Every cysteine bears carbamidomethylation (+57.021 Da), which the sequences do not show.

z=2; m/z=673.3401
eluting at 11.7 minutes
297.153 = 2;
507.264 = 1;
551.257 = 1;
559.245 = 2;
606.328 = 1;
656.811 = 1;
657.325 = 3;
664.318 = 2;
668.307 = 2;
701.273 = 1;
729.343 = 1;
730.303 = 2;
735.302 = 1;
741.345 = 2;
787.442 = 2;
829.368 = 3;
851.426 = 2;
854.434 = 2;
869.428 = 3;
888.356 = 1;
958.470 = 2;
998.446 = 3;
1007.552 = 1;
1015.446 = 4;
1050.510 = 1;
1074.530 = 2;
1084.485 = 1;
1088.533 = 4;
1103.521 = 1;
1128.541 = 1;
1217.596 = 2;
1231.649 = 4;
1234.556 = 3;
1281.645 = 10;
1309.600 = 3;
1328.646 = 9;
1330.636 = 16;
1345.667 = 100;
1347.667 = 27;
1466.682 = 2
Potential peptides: {"KEDGEGNVWIAK": "high"}
Modifications: none
Chemical formula: C59H92N16O20
Monoisotopic mass: 1344.6674 Da
Error: -1.3 ppm
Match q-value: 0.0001
Residues the ladder does not order: D3-E5, G6-N7, A11-K12
What each peak is: 1088.533 -> y(10); 1015.446 -> b(9); 829.368 -> b(8); 787.442 -> y(7); 1217.596 -> y(11); 559.245 -> b(5); 730.303 -> b(7); 1128.541 -> b(10)

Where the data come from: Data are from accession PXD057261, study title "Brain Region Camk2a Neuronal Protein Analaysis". The sample was obtained from Mus musculus. Protease for the digest: trypsin. Instrument | timsTOF Pro.